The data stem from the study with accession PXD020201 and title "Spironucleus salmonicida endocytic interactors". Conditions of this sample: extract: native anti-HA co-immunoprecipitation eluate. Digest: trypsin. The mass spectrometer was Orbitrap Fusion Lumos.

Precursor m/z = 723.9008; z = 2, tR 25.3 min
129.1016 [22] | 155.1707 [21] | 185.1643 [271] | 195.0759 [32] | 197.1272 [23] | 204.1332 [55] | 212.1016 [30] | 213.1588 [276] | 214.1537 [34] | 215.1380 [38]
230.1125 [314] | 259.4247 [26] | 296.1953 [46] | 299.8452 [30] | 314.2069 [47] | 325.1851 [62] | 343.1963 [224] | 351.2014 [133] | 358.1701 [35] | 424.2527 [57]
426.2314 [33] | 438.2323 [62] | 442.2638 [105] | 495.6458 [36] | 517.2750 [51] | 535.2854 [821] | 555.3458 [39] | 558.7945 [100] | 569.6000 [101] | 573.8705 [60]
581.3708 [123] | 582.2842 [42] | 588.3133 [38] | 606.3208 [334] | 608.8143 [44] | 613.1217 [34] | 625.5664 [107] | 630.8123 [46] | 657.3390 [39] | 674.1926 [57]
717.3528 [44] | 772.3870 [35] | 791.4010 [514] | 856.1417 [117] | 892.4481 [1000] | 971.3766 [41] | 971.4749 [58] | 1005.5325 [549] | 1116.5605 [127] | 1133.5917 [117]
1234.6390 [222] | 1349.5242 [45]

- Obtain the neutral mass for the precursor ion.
  Computed: 1445.787 Da. Method: (m/z − 1.00728) × 2.

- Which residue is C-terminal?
  Lysine, symbol K.

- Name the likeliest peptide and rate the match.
  1. VLTQLTGQAPSFGK (near certain, 99%)

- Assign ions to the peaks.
  892.4481,y9
535.2854,y5
1005.5325,y10
791.4010,y8
606.3208,y6
230.1125,internal-TQ
213.1588,b2
185.1643,a2
343.1963,internal-LTQ
1234.6390,y12
351.2014,y3
1116.5605,y11-NH3
1133.5917,y11
442.2638,b4
438.2323,y4
325.1851,internal-LTQ-H2O
424.2527,b4-H2O
204.1332,y2
517.2750,y5-H2O
314.2069,b3
296.1953,b3-H2O
717.3528,y7-NH3
608.8143,y12-H2O^2
555.3458,b5
588.3133,y6-H2O
215.1380,internal-LT
358.1701,internal-TGQA
212.1016,internal-TQ-H2O
197.1272,internal-LT-H2O
129.1016,y1-H2O